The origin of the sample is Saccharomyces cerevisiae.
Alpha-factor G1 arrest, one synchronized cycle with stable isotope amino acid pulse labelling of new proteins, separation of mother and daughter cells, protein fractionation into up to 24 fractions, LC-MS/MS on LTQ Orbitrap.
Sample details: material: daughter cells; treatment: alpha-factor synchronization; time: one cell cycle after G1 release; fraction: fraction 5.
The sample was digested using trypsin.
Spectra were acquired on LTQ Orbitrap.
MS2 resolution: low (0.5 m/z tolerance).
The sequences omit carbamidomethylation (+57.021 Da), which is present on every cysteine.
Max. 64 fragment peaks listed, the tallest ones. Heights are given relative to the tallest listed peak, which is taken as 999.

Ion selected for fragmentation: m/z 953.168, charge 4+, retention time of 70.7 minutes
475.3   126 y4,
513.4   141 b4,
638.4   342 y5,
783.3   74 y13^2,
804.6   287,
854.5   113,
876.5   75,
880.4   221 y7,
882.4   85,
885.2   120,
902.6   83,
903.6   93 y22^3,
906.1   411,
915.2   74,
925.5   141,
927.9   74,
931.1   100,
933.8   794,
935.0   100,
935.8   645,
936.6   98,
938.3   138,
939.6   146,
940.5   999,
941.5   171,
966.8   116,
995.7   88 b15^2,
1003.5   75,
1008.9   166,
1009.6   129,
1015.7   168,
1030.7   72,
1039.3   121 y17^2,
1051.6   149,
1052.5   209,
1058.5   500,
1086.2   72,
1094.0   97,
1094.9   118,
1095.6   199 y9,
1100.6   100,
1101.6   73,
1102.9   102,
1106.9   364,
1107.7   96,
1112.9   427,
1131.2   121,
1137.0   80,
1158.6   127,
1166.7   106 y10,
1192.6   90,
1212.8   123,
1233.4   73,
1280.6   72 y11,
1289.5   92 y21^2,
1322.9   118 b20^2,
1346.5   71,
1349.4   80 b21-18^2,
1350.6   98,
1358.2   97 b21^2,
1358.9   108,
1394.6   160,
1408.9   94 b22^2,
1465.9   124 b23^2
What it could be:
1. QQQQQQWFMDEQQQQQQHFNATNNQYGDQR | strong, 90%
Modified residues: none
Molecular formula: C159H229N53O56S
Matched intensity: 20%
Bond coverage: 13 of 29
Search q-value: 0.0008
Organism: Saccharomyces cerevisiae
Measured neutral mass: 3808.643 Da
Order not shown by the fragments: Q5-F8, D10-Q13, H18-F19, N24-Q25, G27-R30